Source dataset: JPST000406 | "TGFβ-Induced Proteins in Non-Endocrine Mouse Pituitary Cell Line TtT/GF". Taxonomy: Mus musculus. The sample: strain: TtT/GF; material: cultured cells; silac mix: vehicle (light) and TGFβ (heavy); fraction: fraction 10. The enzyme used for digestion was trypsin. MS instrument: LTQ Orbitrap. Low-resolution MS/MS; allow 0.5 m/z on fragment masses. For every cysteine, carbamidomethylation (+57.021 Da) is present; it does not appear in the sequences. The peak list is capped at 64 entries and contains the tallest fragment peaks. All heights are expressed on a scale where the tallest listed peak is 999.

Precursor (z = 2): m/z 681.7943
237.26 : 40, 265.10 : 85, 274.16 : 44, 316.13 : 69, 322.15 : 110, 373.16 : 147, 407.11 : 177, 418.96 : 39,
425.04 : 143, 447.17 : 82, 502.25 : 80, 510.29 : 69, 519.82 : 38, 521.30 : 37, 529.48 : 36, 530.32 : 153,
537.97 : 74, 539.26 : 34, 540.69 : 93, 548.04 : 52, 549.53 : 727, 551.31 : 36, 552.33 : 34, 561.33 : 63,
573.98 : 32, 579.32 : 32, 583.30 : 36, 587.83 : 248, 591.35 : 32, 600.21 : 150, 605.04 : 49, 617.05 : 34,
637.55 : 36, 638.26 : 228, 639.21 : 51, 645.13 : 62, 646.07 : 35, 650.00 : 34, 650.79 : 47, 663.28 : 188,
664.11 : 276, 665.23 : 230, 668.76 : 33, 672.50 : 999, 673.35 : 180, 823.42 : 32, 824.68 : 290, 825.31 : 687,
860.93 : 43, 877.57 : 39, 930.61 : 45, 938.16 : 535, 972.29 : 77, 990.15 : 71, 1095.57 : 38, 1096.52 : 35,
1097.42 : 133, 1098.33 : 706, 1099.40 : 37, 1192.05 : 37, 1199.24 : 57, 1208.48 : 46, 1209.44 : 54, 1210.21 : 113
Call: YTCICYEGYK(+6.02)
Est. probability: 99%
Other candidates: none close
Modified residues: a heavy SILAC label on K10 | Calculated mass: 1361.5727 Da | Precursor error: +1.0 ppm | Intensity explained: 59% | Cleavages seen: 8 of 9 | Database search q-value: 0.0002 | Source protein: Latent-transforming growth factor beta-binding protein 1 (Ltbp1, Q8CG19) | Species: Mus musculus | Order not fixed by the main ion series: C5-Y6
Annotation: 672.50 = p-H2O++ | 549.53 = y8++ | 1098.33 = y8 | 825.31 = y6 | 938.16 = y7 | 407.11 = b3-H2O | 600.21 = y9++ | 373.16 = y3 | 425.04 = b3 | 1210.21 = b9 | 540.69 = y8-H2O++ | 265.10 = b2 | 502.25 = y4 | 972.29 = b7-H2O | 537.97 = b4 | 990.15 = b7 | 316.13 = y2 | 510.29 = a4 | 1099.40 = y8 M+1